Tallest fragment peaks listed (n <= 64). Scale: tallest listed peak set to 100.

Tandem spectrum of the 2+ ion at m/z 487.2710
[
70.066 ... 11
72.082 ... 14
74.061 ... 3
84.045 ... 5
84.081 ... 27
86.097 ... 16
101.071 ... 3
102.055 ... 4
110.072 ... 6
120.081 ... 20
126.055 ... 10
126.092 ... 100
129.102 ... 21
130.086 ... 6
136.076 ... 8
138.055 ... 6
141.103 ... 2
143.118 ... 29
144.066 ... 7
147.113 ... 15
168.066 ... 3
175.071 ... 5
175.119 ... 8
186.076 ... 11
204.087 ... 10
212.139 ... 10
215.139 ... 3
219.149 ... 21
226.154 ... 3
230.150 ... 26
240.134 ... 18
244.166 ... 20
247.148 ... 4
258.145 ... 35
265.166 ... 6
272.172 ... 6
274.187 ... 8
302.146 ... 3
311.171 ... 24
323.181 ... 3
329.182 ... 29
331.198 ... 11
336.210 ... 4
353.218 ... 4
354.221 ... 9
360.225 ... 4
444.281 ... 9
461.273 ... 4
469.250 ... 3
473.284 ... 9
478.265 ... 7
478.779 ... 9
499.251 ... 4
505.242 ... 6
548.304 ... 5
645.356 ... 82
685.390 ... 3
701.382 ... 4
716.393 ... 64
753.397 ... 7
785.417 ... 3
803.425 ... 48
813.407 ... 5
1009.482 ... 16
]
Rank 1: (ac)-KSAPSTGGVK (confidence 0.90); K(ac)SAPSTGGVK (confidence 0.10)
The fragments leave the site open.
Modifications: acetylation on the N-terminus
Monoisotopic mass: 972.5240 Da
Matched intensity: 54%
Bonds covered: 7 of 9
Organism: Homo sapiens
Annotation under the best match:
[
70.066 ... 11 "immonium P"
72.082 ... 14 "immonium V"
74.061 ... 3 "immonium T"
84.045 ... 5 "?"
84.081 ... 27 "immonium K-NH3"
86.097 ... 16 "?"
101.071 ... 3 "?"
102.055 ... 4 "?"
110.072 ... 6 "?"
120.081 ... 20 "?"
126.055 ... 10 "?"
126.092 ... 100 "?"
129.102 ... 21 "y1-H2O"
130.086 ... 6 "y1-NH3"
136.076 ... 8 "?"
138.055 ... 6 "?"
141.103 ... 2 "?"
143.118 ... 29 "a1"
144.066 ... 7 "?"
147.113 ... 15 "y1"
168.066 ... 3 "?"
175.071 ... 5 "?"
175.119 ... 8 "?"
186.076 ... 11 "?"
204.087 ... 10 "?"
212.139 ... 10 "?"
215.139 ... 3 "?"
219.149 ... 21 "?"
226.154 ... 3 "?"
230.150 ... 26 "a2"
240.134 ... 18 "b2-H2O"
244.166 ... 20 "?"
247.148 ... 4 "?"
258.145 ... 35 "b2"
265.166 ... 6 "?"
272.172 ... 6 "?"
274.187 ... 8 "?"
302.146 ... 3 "?"
311.171 ... 24 "b3-H2O"
323.181 ... 3 "y7 2+"
329.182 ... 29 "b3"
331.198 ... 11 "?"
336.210 ... 4 "?"
353.218 ... 4 "?"
354.221 ... 9 "?"
360.225 ... 4 "y4"
444.281 ... 9 "?"
461.273 ... 4 "y5"
469.250 ... 3 "?"
473.284 ... 9 "?"
478.265 ... 7 "p-H2O 2+"
478.779 ... 9 "?"
499.251 ... 4 "PSTGGV internal"
505.242 ... 6 "?"
548.304 ... 5 "y6"
645.356 ... 82 "y7"
685.390 ... 3 "?"
701.382 ... 4 "?"
716.393 ... 64 "y8"
753.397 ... 7 "?"
785.417 ... 3 "y9-H2O"
803.425 ... 48 "y9"
813.407 ... 5 "?"
1009.482 ... 16 "?"
]

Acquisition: Sampled organism(s): Homo sapiens. Conditions of this sample: material: glioblastoma cell line cells. The fragments were produced by HCD.